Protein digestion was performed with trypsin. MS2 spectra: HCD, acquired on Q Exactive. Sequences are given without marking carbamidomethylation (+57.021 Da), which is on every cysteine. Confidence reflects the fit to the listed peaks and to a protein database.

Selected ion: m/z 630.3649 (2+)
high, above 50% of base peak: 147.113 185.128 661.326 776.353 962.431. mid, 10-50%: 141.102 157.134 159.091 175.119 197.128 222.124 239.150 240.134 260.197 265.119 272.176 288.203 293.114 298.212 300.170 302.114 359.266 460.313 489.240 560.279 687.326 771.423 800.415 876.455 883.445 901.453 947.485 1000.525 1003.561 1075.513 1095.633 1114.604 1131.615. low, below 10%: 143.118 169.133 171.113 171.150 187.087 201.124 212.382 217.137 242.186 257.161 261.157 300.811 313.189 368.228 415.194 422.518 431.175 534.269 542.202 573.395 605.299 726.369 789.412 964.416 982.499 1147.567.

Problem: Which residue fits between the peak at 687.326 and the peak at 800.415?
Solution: The gap is 113.089, which matches leucine or isoleucine (L/I), residue mass 113.084.

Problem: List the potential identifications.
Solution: KQSDDILTVLK
Reliability: 99%

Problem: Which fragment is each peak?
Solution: 147.113: y_1, 239.150: b_2-18, 240.134: b_2-17, 242.186: y_2-18, 257.161: b_2, 260.197: y_2, 359.266: y_3, 431.175: internal SDDI, 460.313: y_4, 573.395: y_5, 687.326: b_6, 800.415: b_7, 883.445: b_8-18, 901.453: b_8, 1000.525: b_9, 1003.561: y_9, 1114.604: y_10-17, 1131.615: y_10
Likely interfering peptide: LAIWDTAGQER (2+), giving 175.119: y_1, 185.128: b_2, 298.212: b_3, 489.240: y_4, 560.279: y_5, 661.326: y_6, 776.353: y_7, 962.431: y_8, 1075.513: y_9